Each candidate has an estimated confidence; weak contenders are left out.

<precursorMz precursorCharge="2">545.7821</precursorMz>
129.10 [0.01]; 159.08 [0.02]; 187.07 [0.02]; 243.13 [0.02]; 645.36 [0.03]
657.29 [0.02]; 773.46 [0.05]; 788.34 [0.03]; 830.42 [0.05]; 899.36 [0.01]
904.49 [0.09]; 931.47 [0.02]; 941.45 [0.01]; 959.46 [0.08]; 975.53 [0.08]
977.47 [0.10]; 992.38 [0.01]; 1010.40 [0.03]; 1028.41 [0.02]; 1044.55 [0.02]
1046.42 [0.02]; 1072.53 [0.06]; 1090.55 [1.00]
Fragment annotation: 159.08 (a2), 187.07 (b2), 243.13 (y2-H2O), 645.36 (y5), 773.46 (y6), 830.42 (b7), 904.49 (y7), 931.47 (a8), 941.45 (b8-H2O), 959.46 (b8), 975.53 (y8), 1090.55 (prec)
Plausible peptides:
* DAMKRVEEI | 0.99
Mass error: +0.7 ppm
Matched intensity: 82%
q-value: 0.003
Protein match: Probable ribosome biogenesis protein RLP24 (RSL24D1, Q9UHA3)
Protein positions: 91-99

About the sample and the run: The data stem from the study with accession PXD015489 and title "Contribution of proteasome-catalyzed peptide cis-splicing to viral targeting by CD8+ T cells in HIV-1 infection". Taxonomy: Homo sapiens. Conditions of this sample: strain: C8166; material: T cell line cells; treatment: HIV-1 IIIB infection; extract: HLA class I-bound peptides (W6/32 immunoprecipitation). The peptides were measured without protease digestion. The experiment used Orbitrap Fusion Lumos as its mass spectrometer.